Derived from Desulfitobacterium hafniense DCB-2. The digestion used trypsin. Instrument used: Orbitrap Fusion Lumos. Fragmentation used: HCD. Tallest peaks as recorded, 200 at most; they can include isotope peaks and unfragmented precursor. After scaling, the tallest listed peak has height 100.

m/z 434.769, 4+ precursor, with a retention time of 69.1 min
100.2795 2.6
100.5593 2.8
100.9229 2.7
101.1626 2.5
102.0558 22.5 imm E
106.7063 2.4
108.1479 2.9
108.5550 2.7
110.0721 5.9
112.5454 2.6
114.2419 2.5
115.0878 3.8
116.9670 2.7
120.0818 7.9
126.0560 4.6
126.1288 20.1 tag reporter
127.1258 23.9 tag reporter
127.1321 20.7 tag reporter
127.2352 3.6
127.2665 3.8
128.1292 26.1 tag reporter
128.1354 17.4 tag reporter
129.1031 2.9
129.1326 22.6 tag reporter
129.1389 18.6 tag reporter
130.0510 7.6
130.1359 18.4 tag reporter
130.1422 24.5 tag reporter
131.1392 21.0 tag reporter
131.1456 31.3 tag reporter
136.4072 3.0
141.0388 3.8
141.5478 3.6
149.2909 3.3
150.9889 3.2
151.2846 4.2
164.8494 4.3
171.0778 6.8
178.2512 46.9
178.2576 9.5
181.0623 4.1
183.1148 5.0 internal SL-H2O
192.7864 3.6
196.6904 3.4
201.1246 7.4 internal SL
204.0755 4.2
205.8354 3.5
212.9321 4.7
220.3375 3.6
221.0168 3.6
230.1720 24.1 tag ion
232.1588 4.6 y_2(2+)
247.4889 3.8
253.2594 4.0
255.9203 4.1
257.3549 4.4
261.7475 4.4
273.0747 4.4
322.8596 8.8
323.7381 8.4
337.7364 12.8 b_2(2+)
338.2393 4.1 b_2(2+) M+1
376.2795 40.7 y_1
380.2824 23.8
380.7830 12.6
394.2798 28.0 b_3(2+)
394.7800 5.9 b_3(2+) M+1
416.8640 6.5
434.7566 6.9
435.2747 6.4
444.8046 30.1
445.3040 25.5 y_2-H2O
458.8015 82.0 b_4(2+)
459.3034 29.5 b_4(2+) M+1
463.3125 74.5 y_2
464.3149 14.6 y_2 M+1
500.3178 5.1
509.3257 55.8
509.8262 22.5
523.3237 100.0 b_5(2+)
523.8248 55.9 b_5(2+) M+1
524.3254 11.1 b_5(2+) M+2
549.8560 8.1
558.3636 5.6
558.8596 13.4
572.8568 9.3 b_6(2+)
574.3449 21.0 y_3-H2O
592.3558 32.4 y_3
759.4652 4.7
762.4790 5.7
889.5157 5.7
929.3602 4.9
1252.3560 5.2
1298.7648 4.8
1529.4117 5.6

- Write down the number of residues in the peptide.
  Number of residues: 9.

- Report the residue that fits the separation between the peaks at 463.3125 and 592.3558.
  The difference is 129.0433, which corresponds to glutamate (E), residue mass 129.0426.

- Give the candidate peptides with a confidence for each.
  [+229.1629]-K[+229.1629]SLEEVESK[+229.1629], firm

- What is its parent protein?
  DNA-directed RNA polymerase subunit alpha (rpoA, B8G1Z4), residues 294 to 302.

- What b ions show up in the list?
  b2, b3, b4, b5 and b6.